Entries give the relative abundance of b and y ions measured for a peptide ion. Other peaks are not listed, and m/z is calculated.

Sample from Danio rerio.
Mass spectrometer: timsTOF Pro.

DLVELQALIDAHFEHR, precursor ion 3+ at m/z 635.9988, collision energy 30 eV
229.118 25 b2
312.178 26 y2
328.187 45 b3
363.178 35 y5 2+
398.696 21 y6 2+
441.220 39 y3
456.210 42 y7 2+
457.229 42 b4
512.752 24 y8 2+
569.294 36 y9 2+
570.313 32 b5
588.289 18 y4
604.812 58 y10 2+
659.854 42 b12 2+
668.841 30 y11 2+
698.372 35 b6
725.348 38 y5
725.383 100 y12 2+
733.388 52 b13 2+
769.409 15 b7
789.905 32 y13 2+
796.385 28 y6
839.439 22 y14 2+
882.493 27 b8
911.412 27 y7
1024.496 45 y8
1137.580 8 y9
1208.617 8 y10

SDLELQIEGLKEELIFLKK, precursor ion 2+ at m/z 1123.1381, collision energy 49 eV
275.208 47 y2
316.150 29 b3
388.292 38 y3
445.193 47 b4
535.360 100 y4
558.277 70 b5
648.444 23 y5
686.336 45 b6
761.528 26 y6
799.420 40 b7
890.571 17 y7
928.462 9 b8
1019.614 47 y8
1098.568 8 b10
1147.708 32 y9
1317.814 7 y11

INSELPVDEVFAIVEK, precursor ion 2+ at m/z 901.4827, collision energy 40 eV
228.134 46 b2
276.155 13 y2
315.166 73 b3
375.224 46 y3
444.209 100 b4
488.308 43 y4
557.293 75 b5
559.345 26 y5
654.346 32 b6
706.413 32 y6
753.414 27 b7
805.482 40 y7
868.441 26 b8
934.524 11 y8
1049.551 46 y9
1096.552 21 b10
1148.620 51 y10
1245.672 35 y11
1487.799 23 y13

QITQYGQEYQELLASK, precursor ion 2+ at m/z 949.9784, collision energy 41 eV
234.145 67 y2
242.150 19 b2
305.182 67 y3
343.198 37 b3
418.266 51 y4
471.256 50 b4
531.350 100 y5
634.320 84 b5
660.393 54 y6
691.341 25 b6
788.451 40 y7
819.400 32 b7
948.442 30 b8
951.515 34 y8
1080.557 54 y9
1111.505 8 b9
1208.616 54 y10
1265.637 30 y11
1368.607 9 b11
1428.701 23 y12
1556.759 9 y13

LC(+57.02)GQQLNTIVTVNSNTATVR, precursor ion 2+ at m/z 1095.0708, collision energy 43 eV
274.122 12 b2
274.187 40 y2
331.143 42 b3
375.235 57 y3
446.272 38 y4
459.202 100 b4
547.320 34 y5
587.261 47 b5
661.363 52 y6
700.345 88 b6
748.395 39 y7
814.388 50 b7
862.438 66 y8
915.435 30 b8
961.506 41 y9
1028.519 26 b9
1062.554 56 y10
1127.588 34 b10
1161.622 46 y11
1228.635 56 b11
1274.706 27 y12
1327.704 26 b12
1375.754 48 y13
1489.797 33 y14
1528.779 38 b14

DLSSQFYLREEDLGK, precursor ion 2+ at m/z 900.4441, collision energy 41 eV
204.134 21 y2
229.118 7 b2
316.150 15 b3
317.218 100 y3
432.245 31 y4
531.241 28 b5
561.288 47 y5
678.309 7 b6
690.330 21 y6
846.432 7 y7
959.516 20 y8
1122.579 34 y9
1269.647 9 y10

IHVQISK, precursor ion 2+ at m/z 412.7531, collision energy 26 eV
234.145 88 y2
251.150 33 b2
347.229 31 y3
350.219 45 b3
475.287 37 y4
478.277 52 b4
574.356 100 y5
591.361 23 b5
711.415 32 y6

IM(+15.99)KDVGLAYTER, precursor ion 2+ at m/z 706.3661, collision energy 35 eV
261.127 19 b2
304.162 4 y2
389.222 10 b3
405.209 10 y3
504.249 30 b4
568.273 20 y4
603.317 16 b5
639.310 33 y5
660.339 5 b6
752.394 17 y6
773.423 3 b7
809.415 100 y7
844.460 5 b8
908.484 32 y8
1007.523 3 b9
1023.511 65 y9
1108.571 1 b10
1151.605 51 y10
1237.613 1 b11
1298.641 1 y11

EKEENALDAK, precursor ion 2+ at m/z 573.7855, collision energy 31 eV
218.150 100 y2
333.177 76 y3
446.261 29 y4
517.298 29 y5
631.341 38 y6
760.384 53 y7
814.394 31 b7
889.426 40 y8
929.421 25 b8

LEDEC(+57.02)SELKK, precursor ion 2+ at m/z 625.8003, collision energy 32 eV
243.134 60 b2
388.292 98 y3
487.203 48 b4
604.366 52 y5
734.266 88 b6
764.397 71 y6
863.309 52 b7
893.440 42 y7
976.393 40 b8
1008.467 88 y8
1137.509 100 y9

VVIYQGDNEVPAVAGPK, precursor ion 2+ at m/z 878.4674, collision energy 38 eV
199.144 34 b2
301.187 8 y3
312.228 67 b3
372.224 36 y4
471.293 16 y5
475.292 42 b4
542.330 8 y6
603.350 32 b5
639.382 100 y7
660.372 6 b6
738.451 43 y8
775.398 25 b7
867.493 13 y9
889.441 33 b8
981.536 15 y10
1018.484 17 b9
1096.563 19 y11
1117.552 28 b10
1153.585 17 y12
1281.643 8 y13
1285.642 7 b12

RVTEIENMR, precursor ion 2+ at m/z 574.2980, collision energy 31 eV
306.159 30 y2
420.202 43 y3
486.267 69 b4
549.245 76 y4
599.351 100 b5
662.329 40 y5
728.394 25 b6
842.437 12 b7
892.419 26 y7
973.477 43 b8
991.488 44 y8

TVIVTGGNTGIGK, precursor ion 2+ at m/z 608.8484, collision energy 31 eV
201.123 21 b2
314.207 100 b3
317.218 31 y3
374.240 17 y4
413.276 32 b4
475.287 34 y5
514.324 16 b5
571.345 15 b6
589.330 19 y6
646.352 17 y7
703.373 44 y8
804.421 36 y9
903.489 35 y10
1016.573 33 y11